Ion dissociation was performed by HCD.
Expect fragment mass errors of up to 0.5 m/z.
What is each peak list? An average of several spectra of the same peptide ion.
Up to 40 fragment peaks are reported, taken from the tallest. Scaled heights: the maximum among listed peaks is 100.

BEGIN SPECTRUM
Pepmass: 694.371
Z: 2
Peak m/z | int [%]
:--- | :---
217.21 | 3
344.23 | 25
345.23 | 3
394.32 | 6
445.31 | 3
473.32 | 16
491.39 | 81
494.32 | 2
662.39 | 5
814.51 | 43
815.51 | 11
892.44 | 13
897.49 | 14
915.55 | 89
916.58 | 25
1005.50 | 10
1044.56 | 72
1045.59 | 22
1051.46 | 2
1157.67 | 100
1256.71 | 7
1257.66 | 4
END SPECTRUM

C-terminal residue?
K, lysine.

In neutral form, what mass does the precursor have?
That works out to 1386.727 Da: (m/z − 1.00728) × 2.

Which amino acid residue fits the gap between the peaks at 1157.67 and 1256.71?
The spacing of 99.04 matches valine (V), whose residue mass is 99.07.

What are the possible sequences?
{"MVLETGEHPGAL(+6.02)K": 0.99}

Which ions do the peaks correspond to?
| m/z | ion |
|---|---|
| 394.32 | y4 |
| 491.39 | y5 |
| 814.51 | y8 |
| 915.55 | y9 |
| 1044.56 | y10 |
| 1157.67 | y11 |
| 1256.71 | y12 |
| 344.23 | b3 |
| 473.32 | b4 |
| 897.49 | b8 |
| 1051.46 | b10 |
| 445.31 | a4 |
| 815.51 | y8 isotope |
| 916.58 | y9 isotope |
| 1045.59 | y10 isotope |
| 1257.66 | y12 isotope |

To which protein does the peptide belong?
Pyrroline-5-carboxylate reductase (proC, P0A9L8), residues 214 to 226.

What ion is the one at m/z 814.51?
At m/z 814.51: y8, corresponding to the last 8 residues (GEHPGALK), charge 1+.

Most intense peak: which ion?
The ion observed at m/z 1157.67 is y11. It represents the last 11 residues (LETGEHPGALK), charge 1+.

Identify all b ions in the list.
b3, b4, b8 and b10.